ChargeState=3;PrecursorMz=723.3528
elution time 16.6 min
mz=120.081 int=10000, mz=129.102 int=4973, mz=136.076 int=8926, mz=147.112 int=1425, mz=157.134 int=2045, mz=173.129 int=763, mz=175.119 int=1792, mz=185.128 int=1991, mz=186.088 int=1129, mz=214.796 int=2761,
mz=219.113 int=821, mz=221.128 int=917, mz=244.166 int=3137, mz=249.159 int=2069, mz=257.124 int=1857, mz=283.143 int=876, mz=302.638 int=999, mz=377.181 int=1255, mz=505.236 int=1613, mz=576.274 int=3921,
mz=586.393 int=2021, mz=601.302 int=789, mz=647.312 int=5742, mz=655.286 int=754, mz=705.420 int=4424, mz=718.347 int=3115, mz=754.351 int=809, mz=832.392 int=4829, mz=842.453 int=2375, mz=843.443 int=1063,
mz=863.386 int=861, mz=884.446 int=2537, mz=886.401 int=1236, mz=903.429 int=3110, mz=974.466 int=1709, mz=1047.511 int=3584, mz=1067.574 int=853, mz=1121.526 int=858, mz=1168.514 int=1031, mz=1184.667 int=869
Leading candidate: ALAGQKDEAYFAANAAAQSS[Formyl]R (weak); or ALAGQKDEAYFAANAAAQS[Formyl]SR (weak)
Positional isomers that this scan does not fully resolve.
Protein: 5-methyltetrahydropteroyltriglutamate--homocysteine S-methyltransferase (LOC100837608, I1IG93) | Observed mass: 2167.037 Da
Peak annotations (top candidate):
120.081	imm(F)
136.076	imm(Y)
157.134	a2
175.119	y1
185.128	b2
186.088	int(GQ)
219.113	int(FA)
257.124	int(AGQ)
377.181	y3
505.236	y4
576.274	y5
647.312	y6
718.347	y7
832.392	y8
884.446	b9
886.401	y9-NH3
903.429	y9
974.466	y10
1047.511	b10
1121.526	y11

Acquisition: The sample was prepared from Brachypodium distachyon. Sample conditions: material: leaf; health: healthy; extract: co-immunoprecipitation eluate, in-gel trypsin digest. The sample was digested using trypsin. The measurements used Q Exactive HF as the mass spectrometer and HCD for fragmentation.